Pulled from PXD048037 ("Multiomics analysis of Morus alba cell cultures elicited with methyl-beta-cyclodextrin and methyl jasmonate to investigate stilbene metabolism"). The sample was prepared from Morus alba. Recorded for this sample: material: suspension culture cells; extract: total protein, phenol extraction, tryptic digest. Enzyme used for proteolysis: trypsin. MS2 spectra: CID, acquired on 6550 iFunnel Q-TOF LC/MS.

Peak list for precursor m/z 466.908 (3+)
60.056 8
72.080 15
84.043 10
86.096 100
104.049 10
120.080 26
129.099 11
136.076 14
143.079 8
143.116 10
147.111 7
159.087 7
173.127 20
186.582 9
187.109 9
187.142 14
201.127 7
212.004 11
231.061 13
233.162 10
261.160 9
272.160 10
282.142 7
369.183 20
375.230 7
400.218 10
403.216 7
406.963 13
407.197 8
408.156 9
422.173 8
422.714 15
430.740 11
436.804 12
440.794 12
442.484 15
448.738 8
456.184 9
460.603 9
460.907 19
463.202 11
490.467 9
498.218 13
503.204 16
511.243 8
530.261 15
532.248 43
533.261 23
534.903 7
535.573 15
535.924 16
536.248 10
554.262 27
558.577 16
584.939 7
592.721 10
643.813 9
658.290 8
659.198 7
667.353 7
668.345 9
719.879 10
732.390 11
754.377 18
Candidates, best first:
1. RPDYISLFMEK - near certain
Modifications: none; Molecular formula: C64H99N15O18S; Matched intensity: 37%; Bond coverage: 7 of 10
Peaks accounted for:
147.111 y1
407.197 y3
554.262 y4
667.353 y5
754.377 y6
369.183 b3
532.248 b4
536.248 y4-H2O
460.907 precursor-H2O^3
408.156 internal-FME
84.043 imm E-H2O
86.096 imm L/I
120.080 imm F
136.076 imm Y